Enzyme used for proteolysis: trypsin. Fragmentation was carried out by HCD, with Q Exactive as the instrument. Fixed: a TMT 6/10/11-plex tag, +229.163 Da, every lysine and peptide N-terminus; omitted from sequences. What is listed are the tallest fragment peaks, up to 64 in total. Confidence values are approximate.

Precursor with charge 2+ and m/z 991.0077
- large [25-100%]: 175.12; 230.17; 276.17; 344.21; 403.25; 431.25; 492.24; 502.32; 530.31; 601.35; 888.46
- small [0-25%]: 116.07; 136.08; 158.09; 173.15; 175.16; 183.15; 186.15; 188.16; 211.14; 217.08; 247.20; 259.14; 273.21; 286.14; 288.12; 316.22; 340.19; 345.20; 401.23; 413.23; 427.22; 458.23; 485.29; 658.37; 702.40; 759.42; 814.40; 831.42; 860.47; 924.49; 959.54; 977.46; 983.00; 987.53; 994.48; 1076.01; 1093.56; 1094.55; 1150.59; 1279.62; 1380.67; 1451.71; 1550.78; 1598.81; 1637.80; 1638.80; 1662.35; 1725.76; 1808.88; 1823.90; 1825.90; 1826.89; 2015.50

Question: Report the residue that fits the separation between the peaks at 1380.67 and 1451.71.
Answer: A gap of 71.04 fits alanine (A), residue mass 71.04.

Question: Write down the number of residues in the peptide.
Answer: Number of residues: 16.

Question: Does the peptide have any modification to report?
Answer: No reportable modification.

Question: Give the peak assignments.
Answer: cleaved tag at 230.17 | b_2 at 431.25 | b_1 at 344.21 | y_2 at 276.17 | b_7 at 888.46 | b_3 at 530.31 | y_1 at 175.12 | a_2 at 403.25 | b_4 at 601.35 | y_4 at 492.24 | a_3 at 502.32 | b_8 at 987.53 | a_1 at 316.22 | imm(Y) at 136.08 | int(PLE) at 340.19 | int(PL) at 211.14 | b_5 at 702.40 | b_6 at 759.42 | y_2-17 at 259.14 | y_7 at 831.42 | int(PL-28) at 183.15 | a_7 at 860.47 | y_1-17 at 158.09 | b_2-18 at 413.23 | y_13 at 1451.71 | y_8 at 994.48 | y_12 at 1380.67 | y_15 iso1 at 1638.80 | b_9 at 1150.59 | int(PLES) at 427.22 | int(TGE) at 288.12 | y_7-17 at 814.40 | int(GEV) at 286.14 | y_11 at 1279.62 | y_9 iso1 at 1094.55 | y_8-17 at 977.46 | int(ES) at 217.08 | y_9 at 1093.56 | y_14 at 1550.78 | a_8 at 959.54 | y_15 at 1637.80

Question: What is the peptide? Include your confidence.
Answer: NSVATGEVYPLESETR
Est. probability: 99%

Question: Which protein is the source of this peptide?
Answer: 3-isopropylmalate dehydratase (KIW84_077062, A0A9D5A355, Pisum sativum), residues 174 to 189.

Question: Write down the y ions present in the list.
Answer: y1, y2, y4, y7, y8, y9, y11, y12, y13, y14 and y15.

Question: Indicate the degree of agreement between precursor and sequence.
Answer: Compared with the calculated m/z (991.0074), the error amounts to +0.3 ppm.

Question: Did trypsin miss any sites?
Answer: Zero.